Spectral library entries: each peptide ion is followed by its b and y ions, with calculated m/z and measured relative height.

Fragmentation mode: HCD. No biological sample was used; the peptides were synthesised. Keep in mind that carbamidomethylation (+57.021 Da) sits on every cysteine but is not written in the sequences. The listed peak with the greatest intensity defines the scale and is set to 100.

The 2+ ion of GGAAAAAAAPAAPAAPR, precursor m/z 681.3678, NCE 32
175.12 3 (y1)
186.09 9 (b3)
257.12 15 (b4)
272.17 6 (y2)
328.16 24 (b5)
375.72 3 (y8^2+)
399.20 27 (b6)
470.24 26 (b7)
511.30 14 (y5)
541.27 24 (b8)
582.34 4 (y6)
612.31 7 (b9)
653.37 2 (y7)
750.43 100 (y8)
821.46 35 (y9)
892.50 37 (y10)
963.54 29 (y11)
1034.57 17 (y12)
1105.61 4 (y13)

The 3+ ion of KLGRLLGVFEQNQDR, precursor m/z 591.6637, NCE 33
175.12 88 (y1)
242.19 5 (b2)
266.63 3 (y4^2+)
284.70 3 (b5^2+)
290.15 20 (y2)
330.66 7 (y5^2+)
341.24 8 (b6^2+)
369.75 19 (b7^2+)
395.18 3 (y6^2+)
418.20 25 (y3)
419.29 47 (b8^2+)
455.31 5 (b4)
468.71 12 (y7^2+)
492.82 20 (b9^2+)
532.25 73 (y4)
557.34 15 (b10^2+)
568.39 8 (b5)
621.37 5 (b11^2+)
660.31 80 (y5)
678.39 3 (b12^2+)
681.48 12 (b6)
737.89 1 (y12^2+)
738.50 25 (b7)
766.40 68 (y13^2+)
789.35 64 (y6)
822.94 100 (y14^2+)
837.57 37 (b8)
936.42 43 (y7)
984.64 8 (b9)
1035.49 3 (y8)
1092.51 8 (y9)
1113.68 7 (b10)

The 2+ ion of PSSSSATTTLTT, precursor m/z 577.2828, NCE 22
120.07 47 (y1)
185.09 15 (b2)
221.11 100 (y2)
272.12 4 (b3)
334.20 10 (y3)
359.16 4 (b4)
435.24 9 (y4)
446.19 5 (b5)
517.23 31 (b6)
536.29 14 (y5)
618.27 14 (b7)
637.34 22 (y6)
708.38 4 (y7)
719.32 14 (b8)
820.37 44 (b9)
933.45 79 (b10)
1034.50 36 (b11)

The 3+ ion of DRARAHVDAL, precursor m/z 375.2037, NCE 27
132.10 11 (y1)
203.14 3 (y2)
354.19 11 (b6^2+)
403.72 10 (b7^2+)
461.24 100 (b8^2+)
496.75 33 (b9^2+)

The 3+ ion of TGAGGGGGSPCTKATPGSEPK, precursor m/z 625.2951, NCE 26
159.08 25 (b2)
230.11 17 (b3)
244.17 9 (y2)
259.13 2 (y5^2+)
287.14 7 (b4)
307.66 1 (y6^2+)
344.16 3 (b5)
401.18 1 (b6)
580.26 2 (b14^2+)
614.31 13 (y6)
630.79 2 (b15^2+)
636.82 14 (y12^2+)
680.33 5 (y13^2+)
708.84 9 (y14^2+)
715.36 3 (y7)
737.35 22 (y15^2+)
765.86 36 (y16^2+)
786.40 4 (y8)
794.38 47 (y17^2+)
815.86 5 (b19^2+)
822.89 100 (y18^2+)
858.40 24 (y19^2+)
886.92 8 (y20^2+)
1272.63 2 (y12)

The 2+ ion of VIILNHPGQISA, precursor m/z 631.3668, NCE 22
177.09 47 (y2)
213.16 100 (b2)
290.17 13 (y3)
326.24 43 (b3)
439.33 12 (b4)
468.75 2 (y9^2+)
486.78 21 (b9^2+)
525.29 60 (y10^2+)
543.33 35 (b10^2+)
553.37 4 (b5)
572.30 16 (y6)
581.83 5 (y11^2+)
586.84 32 (b11^2+)
690.43 12 (b6)
709.36 10 (y7)
823.41 38 (y8)
936.49 52 (y9)
972.56 28 (b9)
1049.57 94 (y10)
1085.65 39 (b10)
1162.66 3 (y11)

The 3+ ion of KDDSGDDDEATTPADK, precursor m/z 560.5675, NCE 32
147.11 6 (y1)
215.62 5 (y4^2+)
244.13 6 (b2)
262.14 16 (y2)
266.14 3 (y5^2+)
316.67 3 (y6^2+)
333.18 8 (y3)
359.16 10 (b3)
424.65 2 (b8^2+)
430.23 100 (y4)
446.19 5 (b4)
489.17 5 (b9^2+)
503.21 5 (b5)
524.69 2 (b10^2+)
531.28 32 (y5)
575.21 2 (b11^2+)
618.24 19 (b6)
632.33 58 (y6)
703.36 44 (y7)
733.26 30 (b7)
832.40 5 (y8)
848.29 60 (b8)
977.33 44 (b9)
1048.37 11 (b10)
1149.42 3 (b11)

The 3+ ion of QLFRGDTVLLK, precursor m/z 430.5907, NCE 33
147.11 100 (y1)
187.14 2 (y3^2+)
242.15 3 (b2)
260.20 60 (y2)
301.67 2 (b5^2+)
373.28 36 (y3)
451.28 12 (y8^2+)
472.35 14 (y4)
524.81 31 (y9^2+)
573.40 9 (y5)
581.35 9 (y10^2+)
602.34 5 (b5)
688.42 2 (y6)
745.45 4 (y7)
818.42 3 (b7)
917.48 5 (b8)

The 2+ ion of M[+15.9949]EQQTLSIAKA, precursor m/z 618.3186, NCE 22
218.15 68 (y2)
277.09 66 (b2)
289.19 90 (y3)
402.27 37 (y4)
405.14 40 (b3)
480.28 13 (y9^2+)
489.30 100 (y5)
533.20 27 (b4)
573.79 26 (b10^2+)
602.39 35 (y6)
634.25 19 (b5)
703.43 61 (y7)
747.33 44 (b6)
831.49 65 (y8)
834.37 19 (b7)
947.45 21 (b8)
959.55 92 (y9)
1018.49 73 (b9)
1088.59 15 (y10)

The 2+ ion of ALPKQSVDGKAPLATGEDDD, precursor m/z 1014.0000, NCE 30
134.04 2 (y1)
185.13 12 (b2)
249.07 6 (y2)
282.18 14 (b3)
364.10 12 (y3)
410.28 4 (b4)
493.14 4 (y4)
538.33 24 (b5)
550.16 16 (y5)
596.84 8 (b12^2+)
625.37 7 (b6)
651.21 48 (y6)
688.90 3 (b14^2+)
722.25 29 (y7)
724.44 7 (b7)
832.45 3 (b17^2+)
835.33 4 (y8)
839.46 19 (b8)
873.41 5 (y17^2+)
889.97 6 (b18^2+)
896.48 4 (b9)
921.94 100 (y18^2+)
932.38 83 (y9)
947.48 9 (b19^2+)
978.48 2 (y19^2+)
1003.42 25 (y10)
1024.58 13 (b10)
1095.62 25 (b11)
1131.52 3 (y11)
1188.54 27 (y12)
1192.67 18 (b12)
1303.56 17 (y13)
1376.79 12 (b14)
1402.63 7 (y14)
1477.84 3 (b15)
1489.67 15 (y15)
1617.72 3 (y16)

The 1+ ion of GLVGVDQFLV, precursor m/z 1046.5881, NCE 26
270.18 11 (b3)
327.20 22 (b4)
426.27 20 (b5)
506.30 13 (y4)
669.36 32 (b7)
816.43 100 (b8)
876.48 30 (y8)
929.51 78 (b9)

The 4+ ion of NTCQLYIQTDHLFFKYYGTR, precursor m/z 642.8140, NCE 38
175.12 28 (y1)
216.10 32 (b2)
276.17 13 (y2)
333.19 36 (y3)
376.13 14 (b3)
394.21 3 (y6^2+)
467.74 2 (y7^2+)
496.25 79 (y4)
504.19 8 (b4)
541.28 2 (y8^2+)
597.82 7 (y9^2+)
617.27 9 (b5)
659.31 96 (y5)
666.35 34 (y10^2+)
723.86 10 (y11^2+)
774.39 26 (y12^2+)
780.33 3 (b6)
787.41 47 (y6)
838.41 22 (y13^2+)
894.96 24 (y14^2+)
934.48 60 (y7)
976.49 18 (y15^2+)
1033.03 5 (y16^2+)
1081.55 100 (y8)
1194.63 42 (y9)
1331.69 16 (y10)
1446.72 6 (y11)
1547.76 3 (y12)

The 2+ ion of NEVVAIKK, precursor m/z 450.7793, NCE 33
147.11 31 (y1)
244.09 97 (b2)
275.21 50 (y2)
279.70 6 (y5^2+)
329.24 3 (y6^2+)
343.16 41 (b3)
388.29 21 (y3)
459.33 49 (y4)
513.27 4 (b5)
558.40 100 (y5)
657.47 98 (y6)
786.51 17 (y7)